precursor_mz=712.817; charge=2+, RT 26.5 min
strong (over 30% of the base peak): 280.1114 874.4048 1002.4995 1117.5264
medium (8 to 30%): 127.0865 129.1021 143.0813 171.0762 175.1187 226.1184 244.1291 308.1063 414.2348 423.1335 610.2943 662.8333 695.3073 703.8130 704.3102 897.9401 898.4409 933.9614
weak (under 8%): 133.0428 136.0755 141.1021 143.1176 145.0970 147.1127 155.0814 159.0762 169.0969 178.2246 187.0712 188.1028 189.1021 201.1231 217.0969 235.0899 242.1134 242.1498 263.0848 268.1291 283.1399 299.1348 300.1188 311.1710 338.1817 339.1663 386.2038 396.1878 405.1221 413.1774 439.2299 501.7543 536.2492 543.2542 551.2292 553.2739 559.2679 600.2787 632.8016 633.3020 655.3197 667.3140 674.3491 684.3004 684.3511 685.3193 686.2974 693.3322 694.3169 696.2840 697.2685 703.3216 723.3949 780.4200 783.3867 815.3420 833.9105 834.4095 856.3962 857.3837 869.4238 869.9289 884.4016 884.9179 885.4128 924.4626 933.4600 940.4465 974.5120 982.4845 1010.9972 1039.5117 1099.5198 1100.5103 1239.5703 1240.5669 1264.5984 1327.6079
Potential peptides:
1) C(cam)FDKYTGNTYR: 0.99
Mods: carbamidomethylation on C1
Formula: C62H89N17O20S
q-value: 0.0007
Specificity: one end was not made by the enzyme
Ion assignments: 175.1187 is y1 +R; 338.1817 is y2 +Y; 439.2299 is y3 +T; 553.2739 is y4 +N; 610.2943 is y5 +G; 874.4048 is y7 +YT; 1002.4995 is y8 +K; 501.7543 is y8^2; 1117.5264 is y9 +D; 559.2679 is y9^2; 1264.5984 is y10 +F; 632.8016 is y10^2; 308.1063 is b2 +C(cam)F; 423.1335 is b3 +D; 551.2292 is b4 +K; 815.3420 is b6 +YT; 536.2492 is y4-NH3; 693.3322 is y6-H2O; 694.3169 is y6-NH3; 856.3962 is y7-H2O; 857.3837 is y7-NH3; 1099.5198 is y9-H2O; 1100.5103 is y9-NH3; 405.1221 is b3-H2O; 696.2840 is b5-H2O; 697.2685 is b5-NH3; 133.0428 is a1; 280.1114 is a2; 703.8130 is prec-H2O^2; 704.3102 is prec-NH3^2; 159.0762 is int TG; 244.1291 is int DK; 136.0755 is imm(Y); 633.3020 is y10^2 M+1

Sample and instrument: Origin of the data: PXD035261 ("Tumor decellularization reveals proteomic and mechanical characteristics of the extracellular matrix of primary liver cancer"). The sample material stems from Homo sapiens. Peptides were generated by digestion with trypsin. For these measurements the instrument was Orbitrap Fusion Lumos and fragmentation was done by HCD.